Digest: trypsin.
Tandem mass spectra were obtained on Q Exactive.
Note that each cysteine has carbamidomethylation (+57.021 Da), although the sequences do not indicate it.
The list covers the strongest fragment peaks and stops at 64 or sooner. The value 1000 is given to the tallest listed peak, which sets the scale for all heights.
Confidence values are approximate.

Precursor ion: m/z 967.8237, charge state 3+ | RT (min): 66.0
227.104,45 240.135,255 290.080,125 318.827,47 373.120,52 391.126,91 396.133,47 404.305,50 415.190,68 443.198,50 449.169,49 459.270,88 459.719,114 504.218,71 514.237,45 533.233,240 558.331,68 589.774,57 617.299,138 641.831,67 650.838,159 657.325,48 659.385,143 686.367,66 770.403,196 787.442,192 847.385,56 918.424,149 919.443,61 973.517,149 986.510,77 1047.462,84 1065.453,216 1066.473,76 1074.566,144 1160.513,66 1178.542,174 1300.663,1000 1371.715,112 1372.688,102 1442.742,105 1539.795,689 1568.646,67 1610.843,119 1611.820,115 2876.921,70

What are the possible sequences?
CETLITEAM[Oxidation]LLAPAAPETWQTVANVR [99%]

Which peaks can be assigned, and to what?
227.104 [int. PE]; 240.135 [int. APA]; 290.080 [b2]; 373.120 [b3-H2O]; 391.126 [b3]; 449.169 [int. TEAM[Oxidation]]; 459.270 [y4]; 504.218 [b4]; 558.331 [y5]; 617.299 [b5]; 641.831 [y11-H2O^2]; 650.838 [y11^2]; 659.385 [y6]; 686.367 [y12^2]; 770.403 [y14^2]; 787.442 [y7]; 847.385 [b7]; 918.424 [b8]; 973.517 [y8]; 1047.462 [b9-H2O]; 1065.453 [b9]; 1074.566 [y9]; 1160.513 [b10-H2O]; 1178.542 [b10]; 1300.663 [y11]; 1371.715 [y12]; 1442.742 [y13]; 1539.795 [y14]; 1610.843 [y15]